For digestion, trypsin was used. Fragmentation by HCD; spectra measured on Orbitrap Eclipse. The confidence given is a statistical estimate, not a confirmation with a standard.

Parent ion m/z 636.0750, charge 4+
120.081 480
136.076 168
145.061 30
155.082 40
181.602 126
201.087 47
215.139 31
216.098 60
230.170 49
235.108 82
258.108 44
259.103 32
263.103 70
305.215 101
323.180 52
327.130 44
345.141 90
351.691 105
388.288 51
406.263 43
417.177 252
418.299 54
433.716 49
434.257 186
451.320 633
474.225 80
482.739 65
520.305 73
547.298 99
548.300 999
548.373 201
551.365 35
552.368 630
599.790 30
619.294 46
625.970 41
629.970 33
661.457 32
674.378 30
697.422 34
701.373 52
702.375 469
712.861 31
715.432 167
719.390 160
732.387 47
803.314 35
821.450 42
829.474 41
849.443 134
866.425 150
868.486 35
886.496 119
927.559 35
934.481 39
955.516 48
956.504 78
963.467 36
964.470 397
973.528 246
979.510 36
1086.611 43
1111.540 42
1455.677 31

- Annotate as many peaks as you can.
  imm. F: 120.081
imm. Y: 136.076
internal SG: 145.061
internal PG: 155.082
internal AE: 201.087
internal SGA: 216.098
internal FS: 235.108
internal GAE: 258.108
internal SGN: 259.103
internal FD: 263.103
intact tag: 305.215
internal SGAE: 345.141
a1: 406.263
internal PGFD: 417.177
b1: 434.257
y1: 451.320
a2: 520.305
b2: 548.300
y2: 552.368
a4: 674.378
y3-H2O: 697.422
b4: 702.375
y3: 715.432
a5: 821.450
y4: 829.474
b5: 849.443
y5-H2O: 868.486
y5: 886.496
y6-H2O: 955.516
y6-NH3: 956.504
b6: 964.470
y6: 973.528
y7: 1086.611
b7: 1111.540
b11: 1455.677

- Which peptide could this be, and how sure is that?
  (+304.21)-ENPGFDFSGAEISGNYTK(+304.21)
Probability: 0.99